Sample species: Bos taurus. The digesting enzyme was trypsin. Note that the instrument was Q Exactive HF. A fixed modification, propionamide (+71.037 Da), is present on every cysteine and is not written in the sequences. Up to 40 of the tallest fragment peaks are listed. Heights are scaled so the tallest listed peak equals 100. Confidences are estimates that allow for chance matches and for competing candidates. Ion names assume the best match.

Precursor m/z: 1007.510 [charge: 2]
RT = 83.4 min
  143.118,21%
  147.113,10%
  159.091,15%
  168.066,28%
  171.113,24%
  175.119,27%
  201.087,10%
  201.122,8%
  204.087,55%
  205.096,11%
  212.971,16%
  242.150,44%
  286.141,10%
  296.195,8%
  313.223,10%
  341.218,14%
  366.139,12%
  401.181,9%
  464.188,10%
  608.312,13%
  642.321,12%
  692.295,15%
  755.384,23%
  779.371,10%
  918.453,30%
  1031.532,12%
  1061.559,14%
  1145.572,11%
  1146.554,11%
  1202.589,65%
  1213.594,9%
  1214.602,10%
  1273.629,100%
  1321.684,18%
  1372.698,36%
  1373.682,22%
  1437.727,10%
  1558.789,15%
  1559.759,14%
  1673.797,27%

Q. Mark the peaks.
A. 175.12: y1; 608.31: y5; 755.38: y6; 918.45: y7; 1031.53: y8; 1145.57: y9; 1202.59: y10; 1273.63: y11; 1372.70: y12; 1558.79: y13; 1673.80: y14; 171.11: b2; 242.15: b3; 341.22: b4; 642.32: b6; 143.12: a2; 313.22: a4; 286.14: internal-AVD; 401.18: internal-VDW; 159.09: W immonium

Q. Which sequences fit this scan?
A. GIAVDWVAGNLYFTNAFR [high]

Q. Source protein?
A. Low-density lipoprotein receptor-related protein 2 (LRP2, F1N6H1), residues 2145 to 2162.